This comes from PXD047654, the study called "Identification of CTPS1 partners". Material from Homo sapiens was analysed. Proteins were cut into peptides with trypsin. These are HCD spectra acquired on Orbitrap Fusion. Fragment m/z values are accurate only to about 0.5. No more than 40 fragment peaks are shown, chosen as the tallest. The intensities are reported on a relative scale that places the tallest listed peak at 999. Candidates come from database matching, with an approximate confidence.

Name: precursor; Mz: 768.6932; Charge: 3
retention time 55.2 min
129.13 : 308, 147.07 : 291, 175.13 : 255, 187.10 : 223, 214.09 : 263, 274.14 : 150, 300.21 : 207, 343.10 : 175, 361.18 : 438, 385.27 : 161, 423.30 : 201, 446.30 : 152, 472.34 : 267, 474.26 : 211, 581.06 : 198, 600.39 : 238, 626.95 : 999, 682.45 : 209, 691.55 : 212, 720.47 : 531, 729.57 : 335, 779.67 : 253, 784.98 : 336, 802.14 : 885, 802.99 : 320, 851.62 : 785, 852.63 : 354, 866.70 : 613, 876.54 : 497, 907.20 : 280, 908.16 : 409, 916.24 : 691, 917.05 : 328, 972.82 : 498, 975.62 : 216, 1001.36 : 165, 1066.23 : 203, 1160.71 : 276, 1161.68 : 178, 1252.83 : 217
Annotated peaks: 385.27: y3, 472.34: y4, 600.39: y5, 729.57: y6, 876.54: y7, 975.62: y8, 1160.71: y10, 581.06: y10++, 784.98: y11++, 866.70: y12++, 916.24: y13++, 972.82: y14++, 361.18: b4, 474.26: b5, 907.20: y13-H2O++, 214.09: b3-H2O, 343.10: b4-H2O, 908.16: b14-H2O++, 147.07: a2, 446.30: a5, 175.13: y1 or b2, 1161.68: y10 isotope
Best hit: SSGEIVYC[Glutathione]GQVFEKSPLR
Assignment confidence: strong, 90%
Close rivals: none in contention
Modified residues: glutathionylation on C8 | Bonds covered: 11 of 17 | Taxon: Homo sapiens | Measured neutral mass: 2303.058 Da | Stretches of unproven order: S1-E4, G9-Q10, P16-R18